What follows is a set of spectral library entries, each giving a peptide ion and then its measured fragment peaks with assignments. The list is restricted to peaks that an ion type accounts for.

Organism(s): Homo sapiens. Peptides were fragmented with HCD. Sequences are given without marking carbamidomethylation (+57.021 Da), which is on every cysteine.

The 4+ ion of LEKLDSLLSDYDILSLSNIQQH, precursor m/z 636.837
* 110.072, 15 <immonium H>
* 136.076, 44 <immonium Y>
* 156.077, 33 <y1>
* 173.129, 20 <internal-SL-CO>
* 201.124, 27 <internal-SL>
* 203.066, 24 <internal-DS>
* 215.139, 16 <a2>
* 243.134, 13 <b2>
* 251.103, 20 <internal-DY-CO>
* 267.108, 16 <y2-NH3>
* 279.098, 41 <internal-DY>
* 298.140, 15 <internal-LDS-H2O>
* 316.151, 18 <internal-LDS>
* 394.125, 30 <internal-DYD>
* 394.183, 19 <y3-H2O>
* 395.168, 24 <y3-NH3>
* 412.192, 20 <y3>
* 454.733, 12 <y8-H2O++>
* 481.157, 73 <internal-SDYD>
* 525.277, 16 <y4>
* 567.818, 16 <y10-H2O++>
* 599.343, 17 <b5>
* 639.322, 22 <y5>
* 668.358, 19 <b6-H2O>
* 686.372, 48 <b6>
* 726.354, 69 <y6>
* 781.450, 24 <b7-H2O>
* 799.457, 100 <b7>
* 808.390, 13 <y14-NH3++>
* 926.471, 28 <y8>
* 1021.543, 82 <y9-H2O>
* 1039.552, 39 <y9>
* 1134.632, 16 <y10-H2O>
Certainty: 0.99

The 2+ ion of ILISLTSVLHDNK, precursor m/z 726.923
* 110.072, 8 <immonium H>
* 129.102, 8 <y1-H2O>
* 173.128, 6 <internal-IS-CO>
* 199.180, 76 <a2>
* 201.123, 12 <internal-IS>
* 227.175, 100 <b2>
* 253.093, 5 <internal-HD>
* 261.155, 20 <y2>
* 296.196, 20 <internal-LIS-H2O>
* 314.206, 11 <internal-LIS>
* 340.259, 11 <b3>
* 376.183, 13 <y3>
* 409.280, 21 <b4-H2O>
* 427.291, 16 <b4>
* 496.216, 5 <y4-NH3>
* 513.242, 32 <y4>
* 513.781, 7 <y9++>
* 557.297, 14 <y10++>
* 604.836, 5 <y11-H2O++>
* 613.839, 32 <y11++>
* 626.325, 29 <y5>
* 670.376, 8 <y12++>
* 812.425, 34 <y7>
* 896.441, 6 <y8-NH3>
* 913.471, 74 <y8>
* 1026.556, 25 <y9>
* 1095.581, 8 <y10-H2O>
* 1096.571, 8 <y10-NH3>
* 1113.588, 86 <y10>
* 1192.690, 5 <b11>
* 1208.658, 5 <y11-H2O>
* 1226.674, 47 <y11>
Certainty: 0.99

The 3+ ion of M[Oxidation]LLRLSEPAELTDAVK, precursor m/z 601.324
* 129.104, 100 <y1-H2O>
* 130.088, 22 <y1-NH3>
* 147.114, 32 <y1>
* 298.142, 27 <internal-EPA>
* 317.222, 42 <y3>
* 432.251, 23 <y4>
* 472.264, 35 <y9++>
* 533.299, 48 <y5>
* 646.383, 54 <y6>
* 757.414, 34 <y7-H2O>
* 758.405, 19 <y7-NH3>
* 775.422, 79 <y7>
* 846.467, 51 <y8>
* 943.518, 84 <y9>
* 1159.591, 29 <y11>
Certainty: 0.90

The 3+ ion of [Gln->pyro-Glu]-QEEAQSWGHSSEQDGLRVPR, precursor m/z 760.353
* 110.071, 10 <immonium H>
* 200.102, 8 <internal-AQ>
* 201.086, 9 <internal-EA>
* 213.085, 5 <a2>
* 241.080, 28 <b2>
* 272.170, 7 <y2>
* 342.128, 5 <a3>
* 349.225, 58 <y6++>
* 370.122, 46 <b3>
* 441.159, 33 <b4>
* 458.184, 7 <internal-EEAQ>
* 470.768, 9 <y8++>
* 569.216, 7 <b5>
* 578.804, 12 <y10++>
* 622.319, 40 <y11++>
* 637.310, 12 <y17+++>
* 638.235, 9 <b6-H2O>
* 656.247, 14 <b6>
* 690.848, 27 <y12++>
* 697.442, 17 <y6>
* 710.848, 5 <y13-NH3++>
* 719.359, 100 <y13++>
* 754.344, 20 <parent-H2O+++>
* 754.676, 31 <parent-NH3+++>
* 812.397, 49 <y14++>
* 846.908, 8 <y15-H2O++>
* 847.411, 10 <y15-H2O++ isotope>
* 855.913, 88 <y15++>
* 911.428, 14 <y16-NH3++>
* 919.940, 15 <y16++>
* 955.463, 9 <y17++>
* 1582.588, 6 <b14>
Certainty: 0.99